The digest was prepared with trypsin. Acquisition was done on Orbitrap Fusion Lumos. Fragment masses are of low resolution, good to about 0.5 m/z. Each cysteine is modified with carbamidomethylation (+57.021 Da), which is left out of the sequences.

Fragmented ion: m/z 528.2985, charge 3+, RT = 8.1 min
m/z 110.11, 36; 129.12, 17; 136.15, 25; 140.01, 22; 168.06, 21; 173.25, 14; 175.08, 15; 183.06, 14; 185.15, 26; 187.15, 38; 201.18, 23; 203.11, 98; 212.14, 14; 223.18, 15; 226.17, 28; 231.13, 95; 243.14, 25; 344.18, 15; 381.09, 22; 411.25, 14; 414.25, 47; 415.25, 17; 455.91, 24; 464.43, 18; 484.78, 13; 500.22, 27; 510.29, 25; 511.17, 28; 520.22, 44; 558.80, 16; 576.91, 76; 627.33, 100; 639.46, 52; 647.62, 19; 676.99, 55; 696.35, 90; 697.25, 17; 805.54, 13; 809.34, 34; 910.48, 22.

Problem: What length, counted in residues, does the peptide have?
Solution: It has 15 residues.

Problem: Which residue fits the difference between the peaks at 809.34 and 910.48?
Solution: The spacing comes out at 101.14. That corresponds to threonine (T), residue mass 101.05.

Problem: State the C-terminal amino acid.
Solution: Arginine, i.e. R.

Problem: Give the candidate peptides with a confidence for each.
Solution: TEVTLETLGPKPAAR
Match probability: 0.99
Next best: -

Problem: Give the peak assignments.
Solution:
y1	175.08
a2	203.11
b2	231.13
y4	414.25
y4 13C	415.25
y9 2+	455.91
y10 2+	520.22
y11 2+	576.91
y12 2+	627.33
y6	639.46
y13 2+	676.99
y7	696.35
y7 13C	697.25
y8	809.34
y9	910.48

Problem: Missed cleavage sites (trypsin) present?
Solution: There are none.

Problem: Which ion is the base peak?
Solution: m/z 627.33 = y12 2+; the last 12 residues (TLETLGPKPAAR), charge 2+.